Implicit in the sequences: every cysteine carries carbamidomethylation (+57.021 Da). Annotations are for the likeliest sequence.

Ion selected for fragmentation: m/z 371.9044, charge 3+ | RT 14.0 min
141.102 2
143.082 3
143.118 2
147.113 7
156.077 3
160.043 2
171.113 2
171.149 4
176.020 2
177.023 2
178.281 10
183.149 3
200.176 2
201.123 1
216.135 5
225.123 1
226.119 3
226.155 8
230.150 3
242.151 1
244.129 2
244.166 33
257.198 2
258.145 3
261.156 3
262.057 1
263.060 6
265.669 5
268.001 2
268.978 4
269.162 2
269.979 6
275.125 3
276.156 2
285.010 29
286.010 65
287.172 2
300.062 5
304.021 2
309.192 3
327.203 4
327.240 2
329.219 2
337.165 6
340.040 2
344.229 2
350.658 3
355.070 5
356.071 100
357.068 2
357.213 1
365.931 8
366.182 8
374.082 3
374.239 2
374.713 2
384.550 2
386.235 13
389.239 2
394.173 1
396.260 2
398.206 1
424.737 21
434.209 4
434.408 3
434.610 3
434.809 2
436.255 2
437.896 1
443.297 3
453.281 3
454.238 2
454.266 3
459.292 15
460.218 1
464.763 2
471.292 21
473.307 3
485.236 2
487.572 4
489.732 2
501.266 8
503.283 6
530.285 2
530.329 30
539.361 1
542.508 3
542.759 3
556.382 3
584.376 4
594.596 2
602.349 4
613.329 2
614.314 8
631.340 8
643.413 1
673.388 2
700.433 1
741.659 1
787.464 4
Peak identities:
ion	m/z
y1	147.113
a2	200.176
internal-VSG-H2O	226.119
y2-H2O	226.155
y4 2+	230.150
internal-GIA	242.151
internal-VSG	244.129
y2	244.166
internal-SGI	258.145
y5 2+	265.669
internal-ASK-H2O	269.162
internal-ASK	287.172
b3	327.240
internal-VSGI	357.213
b4-H2O	396.260
a5	443.297
b5-H2O	453.281
b5-NH3	454.266
y4	459.292
b5	471.292
y5	530.329
a6	556.382
b6	584.376
y6	643.413
y7	700.433
y8	787.464
Putative peptide: KVVSGIASKPK
Reliability: almost certain, 99%
Competing matches: -
Modifications: none
Calculated mass: 1112.6917 Da
Precursor mass error: -0.3 ppm
Explained intensity: 27%
Bonds covered: 7 of 10
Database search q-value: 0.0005
Protein match: Disks large-associated protein 5 (DLGAP5, Q15398)
Location: 553-563
Species: Homo sapiens
Precursor neutral mass: 1112.691 Da
Residues whose order the peaks leave open: K1-V3, S8-K9

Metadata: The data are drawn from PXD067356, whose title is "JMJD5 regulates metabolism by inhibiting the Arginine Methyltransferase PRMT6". Species in the dataset: Homo sapiens and Mus musculus. Recorded for this sample: genotype: JMJD5 wild type. The digestion used trypsin. For these measurements the instrument was Orbitrap Fusion Lumos and fragmentation was done by HCD.